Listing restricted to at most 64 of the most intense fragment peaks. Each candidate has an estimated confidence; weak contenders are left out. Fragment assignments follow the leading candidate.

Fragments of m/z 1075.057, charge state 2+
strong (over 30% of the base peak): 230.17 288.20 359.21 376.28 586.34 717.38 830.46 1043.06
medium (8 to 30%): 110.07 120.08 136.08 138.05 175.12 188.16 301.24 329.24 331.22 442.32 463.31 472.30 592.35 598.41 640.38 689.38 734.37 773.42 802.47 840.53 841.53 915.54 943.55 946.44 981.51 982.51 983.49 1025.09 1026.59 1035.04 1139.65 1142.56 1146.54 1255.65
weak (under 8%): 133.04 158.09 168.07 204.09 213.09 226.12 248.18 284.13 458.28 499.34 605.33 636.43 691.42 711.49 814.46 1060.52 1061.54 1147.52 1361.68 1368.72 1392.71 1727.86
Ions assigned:
- y1-17, 158.09
- y1, 175.12
- whole tag, 230.17
- y2, 288.20
- a1, 331.22
- b1, 359.21
- b2, 472.30
- b3, 586.34
- y5, 605.33
- b4, 717.38
- y6, 734.37
- a5, 802.47
- b5, 830.46
- b6, 943.55
- y8, 946.44
- b7-64, 1026.59
- precursor-64^2, 1043.06
- y11-64, 1255.65
Assignment: (tmt)-ELNMIIM(ox)LPDETTDLR
Conf.: very high
Runners-up: none close
Molecular formula: C89[13C]4H158N21[15N]O31S2
Backbone bonds with an ion: 11 of 15
Neutral mass: 2148.099 Da

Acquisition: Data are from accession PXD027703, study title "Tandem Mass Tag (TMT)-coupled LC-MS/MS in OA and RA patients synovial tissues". The sample was prepared from Homo sapiens. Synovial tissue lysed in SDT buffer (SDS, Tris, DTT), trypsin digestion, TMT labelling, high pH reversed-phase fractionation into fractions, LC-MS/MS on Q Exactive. The peptides come from proteins digested with trypsin. Instrument and fragmentation method: Q Exactive, HCD.